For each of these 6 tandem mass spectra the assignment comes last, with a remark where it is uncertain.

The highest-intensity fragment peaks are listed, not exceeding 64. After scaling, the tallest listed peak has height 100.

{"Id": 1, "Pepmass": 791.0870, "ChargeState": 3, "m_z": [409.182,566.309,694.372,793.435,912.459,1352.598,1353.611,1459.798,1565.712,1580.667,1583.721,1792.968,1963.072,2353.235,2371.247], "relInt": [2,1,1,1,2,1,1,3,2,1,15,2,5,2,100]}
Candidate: N[+0.9840]GHVGISFVPK[+86.0368]ETGEHLVHVK
Certainty: low
Annotated peaks:
* 409.18 = b4
* 912.46 = b9
* 1459.80 = y12
* 1792.97 = y15
* 1963.07 = y17
* 2371.25 = precursor

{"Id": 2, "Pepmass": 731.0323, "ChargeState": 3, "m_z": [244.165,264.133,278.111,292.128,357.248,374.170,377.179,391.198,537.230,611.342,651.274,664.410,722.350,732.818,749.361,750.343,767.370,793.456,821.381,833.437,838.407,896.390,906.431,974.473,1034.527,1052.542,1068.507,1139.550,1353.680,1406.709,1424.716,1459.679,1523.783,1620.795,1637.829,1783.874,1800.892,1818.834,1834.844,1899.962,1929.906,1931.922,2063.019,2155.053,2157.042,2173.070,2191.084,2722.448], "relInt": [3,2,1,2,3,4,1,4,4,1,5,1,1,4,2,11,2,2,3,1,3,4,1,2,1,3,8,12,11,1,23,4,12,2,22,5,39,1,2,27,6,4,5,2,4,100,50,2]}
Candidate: QYVYNVAK[+86.0368]AC[+57.0215]DEGHIIPK
Certainty: fairly high
Formula: C98H151N25O30S
Monoisotopic mass: 2190.0779 Da
Error: -1.3 ppm
Protein's organism: Mus musculus
Annotated peaks:
* 244.17 = y2
* 264.13 = a2
* 278.11 = internal-YN
* 292.13 = b2
* 357.25 = y3
* 374.17 = b3-17
* 377.18 = internal-VYN
* 391.20 = b3
* 537.23 = b4-17
* 651.27 = b5-17
* 664.41 = y6
* 749.36 = b6-18
* 750.34 = b6-17
* 767.37 = b6
* 793.46 = y7
* 821.38 = b7-17
* 838.41 = b7
* 974.47 = b16(2+)
* 1034.53 = b8-18
* 1052.54 = b8
* 1068.51 = y9
* 1139.55 = y10
* 1353.68 = y11
* 1406.71 = y12-18
* 1424.72 = y12
* 1523.78 = y13
* 1620.80 = y14-17
* 1637.83 = y14
* 1783.87 = y15-17
* 1800.89 = y15
* 1834.84 = b15
* 1899.96 = y16
* 1929.91 = b16-18
* 2063.02 = y17
* 2191.08 = precursor

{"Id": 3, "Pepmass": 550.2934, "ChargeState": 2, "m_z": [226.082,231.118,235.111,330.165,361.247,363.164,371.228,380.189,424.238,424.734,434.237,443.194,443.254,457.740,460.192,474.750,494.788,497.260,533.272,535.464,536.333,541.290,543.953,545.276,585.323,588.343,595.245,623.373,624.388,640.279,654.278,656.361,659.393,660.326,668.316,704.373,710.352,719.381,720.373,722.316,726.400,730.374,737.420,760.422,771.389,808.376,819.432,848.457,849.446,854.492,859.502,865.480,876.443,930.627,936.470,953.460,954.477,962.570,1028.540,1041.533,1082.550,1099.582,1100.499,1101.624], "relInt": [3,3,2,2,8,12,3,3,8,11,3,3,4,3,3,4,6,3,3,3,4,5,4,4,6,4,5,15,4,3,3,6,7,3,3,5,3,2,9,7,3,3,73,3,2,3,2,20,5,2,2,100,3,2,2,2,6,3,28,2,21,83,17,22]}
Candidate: AYQNYVK[+86.0368]K
Certainty: medium
Next best: AYQNYVKK[+86.0368] (very low)
Protein's organism: Mus musculus
Annotated peaks for the leading candidate:
* 235.11 = b2
* 361.25 = y2
* 363.16 = b3
* 424.73 = y6-17(2+)
* 541.29 = precursor-18(2+)
* 623.37 = y4
* 640.28 = b5
* 722.32 = b6-17
* 737.42 = y5
* 848.46 = y6-17
* 865.48 = y6
* 953.46 = b7
* 1028.54 = y7
* 1099.58 = precursor

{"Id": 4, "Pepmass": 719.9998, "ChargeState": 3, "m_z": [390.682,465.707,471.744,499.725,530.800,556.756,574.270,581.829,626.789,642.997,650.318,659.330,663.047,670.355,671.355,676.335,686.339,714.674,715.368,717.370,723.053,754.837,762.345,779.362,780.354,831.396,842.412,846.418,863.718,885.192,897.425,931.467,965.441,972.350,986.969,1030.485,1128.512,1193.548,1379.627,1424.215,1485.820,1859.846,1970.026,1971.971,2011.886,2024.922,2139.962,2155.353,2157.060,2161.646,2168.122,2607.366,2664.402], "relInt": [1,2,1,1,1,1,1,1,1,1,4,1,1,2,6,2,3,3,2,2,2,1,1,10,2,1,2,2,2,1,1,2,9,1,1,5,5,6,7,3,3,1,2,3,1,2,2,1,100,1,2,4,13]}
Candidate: ELTHIYSGEYWEC[+57.0215]K[+86.0368]EK
Certainty: very low
Next best: ELTHIYSGEYWEC[+57.0215]KEK[+86.0368] (very low)
Annotated peaks for the leading candidate:
* 650.32 = y4
* 754.84 = b12(2+)
* 779.36 = y5
* 965.44 = y6
* 1030.49 = b9
* 1128.51 = y7
* 1193.55 = b10
* 1379.63 = b11
* 2011.89 = b15

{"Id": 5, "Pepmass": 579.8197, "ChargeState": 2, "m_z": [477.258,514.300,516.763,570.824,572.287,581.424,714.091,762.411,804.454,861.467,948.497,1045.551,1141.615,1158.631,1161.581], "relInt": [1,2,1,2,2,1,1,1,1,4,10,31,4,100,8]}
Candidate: IPSGGDGK[+86.0368]TLK
Certainty: very low
Annotated peaks:
* 570.82 = precursor-18(2+)
* 804.45 = y7
* 861.47 = y8
* 948.50 = y9
* 1045.55 = y10
* 1158.63 = precursor

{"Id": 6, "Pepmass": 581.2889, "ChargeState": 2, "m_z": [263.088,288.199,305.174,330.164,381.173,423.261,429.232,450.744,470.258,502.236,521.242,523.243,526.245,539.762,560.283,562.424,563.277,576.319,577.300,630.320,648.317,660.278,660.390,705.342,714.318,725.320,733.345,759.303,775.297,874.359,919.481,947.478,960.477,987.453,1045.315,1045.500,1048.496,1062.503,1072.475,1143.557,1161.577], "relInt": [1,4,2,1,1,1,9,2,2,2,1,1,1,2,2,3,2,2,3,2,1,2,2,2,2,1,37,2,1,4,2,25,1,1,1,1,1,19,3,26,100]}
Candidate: VDK[+86.0368]SNEDLR
Certainty: fairly high
Formula: C47H80N14O20
Monoisotopic mass: 1160.5673 Da
Error: -3.5 ppm
Protein's organism: Mus musculus
Annotated peaks:
* 288.20 = y2
* 429.23 = b3
* 523.24 = y8-17(2+)
* 733.35 = y6
* 947.48 = y7
* 987.45 = b8
* 1062.50 = y8
* 1161.58 = precursor

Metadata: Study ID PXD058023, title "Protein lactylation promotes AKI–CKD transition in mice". The sample originates from Mus musculus. Digestion of the proteins employed trypsin. The instrument in this experiment was timsTOF Pro. Where isotope peaks gave a fragment's charge, it was converted to its singly charged m/z.